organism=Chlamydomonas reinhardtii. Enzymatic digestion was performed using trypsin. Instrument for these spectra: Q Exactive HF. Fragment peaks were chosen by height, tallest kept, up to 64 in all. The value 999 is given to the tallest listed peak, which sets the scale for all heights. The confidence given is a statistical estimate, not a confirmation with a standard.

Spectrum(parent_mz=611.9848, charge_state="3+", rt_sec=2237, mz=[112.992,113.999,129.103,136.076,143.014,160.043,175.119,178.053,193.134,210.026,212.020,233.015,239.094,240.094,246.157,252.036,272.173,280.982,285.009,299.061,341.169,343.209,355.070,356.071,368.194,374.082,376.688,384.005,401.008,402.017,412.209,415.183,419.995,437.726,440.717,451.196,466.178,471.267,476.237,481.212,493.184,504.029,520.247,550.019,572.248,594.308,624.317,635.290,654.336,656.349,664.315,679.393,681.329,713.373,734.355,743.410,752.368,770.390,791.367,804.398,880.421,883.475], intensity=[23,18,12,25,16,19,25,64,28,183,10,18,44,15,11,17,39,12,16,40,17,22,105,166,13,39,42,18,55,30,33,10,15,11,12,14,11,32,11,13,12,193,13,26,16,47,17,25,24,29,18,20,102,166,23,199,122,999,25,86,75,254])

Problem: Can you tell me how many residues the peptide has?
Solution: 22 residues long.

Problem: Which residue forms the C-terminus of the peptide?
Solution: Arginine [R].

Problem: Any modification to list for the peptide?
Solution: No, there is none to report.

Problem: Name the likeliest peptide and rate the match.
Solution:
* VQGGPGAGGAAGAIGGGQQAPR - 0.99

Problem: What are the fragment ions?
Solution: 175.119 is y1, 272.173 is y2, 343.209 is y3, 471.267 is y4, 656.349 is y6, 713.373 is y7, 770.390 is y8, 883.475 is y9, 624.317 is b8, 681.329 is b9, 752.368 is b10, 880.421 is b12, 734.355 is b10-H2O

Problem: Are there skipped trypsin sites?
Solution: None present.

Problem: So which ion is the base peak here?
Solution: Peak at m/z 770.390, assigned y8: the last 8 residues (GGGQQAPR), charge 1+.